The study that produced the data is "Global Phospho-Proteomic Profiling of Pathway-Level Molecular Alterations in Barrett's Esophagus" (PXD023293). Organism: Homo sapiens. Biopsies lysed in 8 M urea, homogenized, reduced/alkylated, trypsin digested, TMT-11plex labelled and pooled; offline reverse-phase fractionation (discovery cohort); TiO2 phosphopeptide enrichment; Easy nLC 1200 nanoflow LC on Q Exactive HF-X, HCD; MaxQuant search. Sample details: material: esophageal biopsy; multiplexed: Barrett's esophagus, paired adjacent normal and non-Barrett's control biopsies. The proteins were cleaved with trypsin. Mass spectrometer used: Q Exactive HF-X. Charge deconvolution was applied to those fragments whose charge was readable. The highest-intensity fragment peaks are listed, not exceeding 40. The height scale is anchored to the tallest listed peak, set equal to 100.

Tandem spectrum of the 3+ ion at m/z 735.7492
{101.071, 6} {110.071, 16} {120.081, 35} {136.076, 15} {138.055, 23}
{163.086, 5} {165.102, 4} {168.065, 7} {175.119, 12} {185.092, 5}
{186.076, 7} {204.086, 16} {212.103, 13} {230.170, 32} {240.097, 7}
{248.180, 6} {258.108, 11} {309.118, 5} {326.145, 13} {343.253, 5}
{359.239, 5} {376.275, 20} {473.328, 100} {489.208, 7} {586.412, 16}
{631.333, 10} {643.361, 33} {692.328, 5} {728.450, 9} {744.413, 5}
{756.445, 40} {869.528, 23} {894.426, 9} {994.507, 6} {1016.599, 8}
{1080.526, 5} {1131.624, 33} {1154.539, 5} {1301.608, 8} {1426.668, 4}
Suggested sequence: (+229.16)-IEGNLIFDPNNYLPK(+229.16) [confident]
Chemical formula: C97[13C]8H163N21[15N]2O28
Monoisotopic mass: 2204.2247 Da
Precursor mass error: +0.5 ppm
Share of listed intensity explained: 68%
Bonds covered: 9 of 14
Source protein: Apolipoprotein B-100 (APOB, P04114)
Protein positions: 655-669
Organism: Homo sapiens
Neutral mass: 2204.226 Da
Assignments:
- imm. F, 120.08
- imm. Y, 136.08
- internal PN, 212.10
- cleaved tag, 230.17
- internal PNN, 326.15
- b1, 343.25
- y1, 376.28
- y2, 473.33
- internal PNNY, 489.21
- y3, 586.41
- b4, 643.36
- a5, 728.45
- b5, 756.45
- b6, 869.53
- b7, 1016.60
- b8, 1131.62